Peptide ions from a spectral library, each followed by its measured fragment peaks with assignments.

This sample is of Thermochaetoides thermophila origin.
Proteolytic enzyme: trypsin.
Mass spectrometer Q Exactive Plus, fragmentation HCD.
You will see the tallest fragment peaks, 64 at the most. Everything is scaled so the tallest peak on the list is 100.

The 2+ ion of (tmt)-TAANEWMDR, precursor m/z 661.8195
#1 104.052;5 = imm. M
#2 110.071;16
#3 112.087;7 = imm. R-NH3
#4 116.070;4
#5 158.092;6 = y1-NH3
#6 159.091;30 = imm. W
#7 173.149;7
#8 173.463;10
#9 173.472;10
#10 175.119;91 = y1
#11 176.159;4
#12 186.152;4
#13 230.170;53 = intact tag
#14 248.180;29
#15 273.119;12 = y2-NH3
#16 287.191;6
#17 290.146;6 = y2
#18 303.222;10 = a1
#19 331.217;19 = b1
#20 343.253;4
#21 376.275;10
#22 402.253;14 = b2
#23 404.158;11 = y3-NH3
#24 421.186;4 = y3
#25 445.297;4 = a3
#26 473.292;14 = b3
#27 477.324;5
#28 530.348;5
#29 558.306;4
#30 564.352;5
#31 587.334;22 = b4
#32 590.233;5 = y4-NH3
#33 607.265;39 = y4
#34 635.392;4
#35 639.806;15
#36 646.676;7
#37 647.010;4
#38 652.814;21 = precursor-H2O++
#39 653.313;22 = precursor-NH3++
#40 673.333;23
#41 688.382;16 = a5
#42 716.376;87 = b5
#43 736.305;5 = y5
#44 740.485;4
#45 772.403;8
#46 819.919;5
#47 833.323;4 = y6-NH3
#48 850.351;11 = y6
#49 869.460;7
#50 874.460;10 = a6
#51 902.455;34 = b6
#52 905.443;4
#53 921.386;20 = y7
#54 992.424;37 = y8
#55 1033.492;9 = b7
#56 1093.472;27
#57 1132.481;4
#58 1147.499;4
#59 1148.521;48 = b8
#60 1150.502;11
#61 1164.508;26
#62 1165.506;71
#63 1167.517;66
#64 1168.516;100
How sure: near certain

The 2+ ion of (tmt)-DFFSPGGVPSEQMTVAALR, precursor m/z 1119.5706
#1 124.396;8
#2 124.452;11
#3 124.508;8
#4 136.075;8
#5 149.512;8
#6 149.524;8
#7 149.530;10
#8 149.536;18
#9 149.542;26
#10 149.549;26
#11 149.556;83
#12 149.563;27
#13 149.569;34
#14 149.576;21
#15 149.582;9
#16 149.588;8
#17 149.600;9
#18 173.469;38
#19 175.118;33 = y1
#20 188.159;7
#21 212.102;7 = int PGG
#22 230.170;68 = intact tag
#23 248.180;31
#24 273.211;12
#25 283.175;8
#26 345.196;58 = b1
#27 359.237;7 = y3
#28 376.275;20
#29 392.221;15
#30 430.275;9 = y4
#31 442.192;11 = int PSEQ
#32 464.270;24 = a2
#33 492.264;56 = b2
#34 529.343;7 = y5
#35 611.337;39 = a3
#36 630.392;9 = y6
#37 639.332;88 = b3
#38 675.279;7
#39 682.370;8
#40 698.370;29 = a4
#41 708.353;10 = b4-H2O
#42 726.364;98 = b4
#43 757.397;8
#44 761.420;8
#45 889.490;23 = y8
#46 933.557;7
#47 937.461;44 = b7
#48 974.462;13
#49 979.521;19
#50 1008.535;32 = a8
#51 1036.529;89 = b8
#52 1098.053;13
#53 1105.568;13 = y10
#54 1110.573;8 = precursor-H2O++
#55 1111.061;32 = precursor-NH3++
#56 1185.584;8 = y11-NH3
#57 1202.616;100 = y11
#58 1350.663;7
#59 1415.716;10 = y14
#60 1512.779;80 = y15
#61 1599.813;25 = y16
#62 1600.812;28 = y16 13C
#63 1747.878;11
#64 1931.703;12
How sure: near certain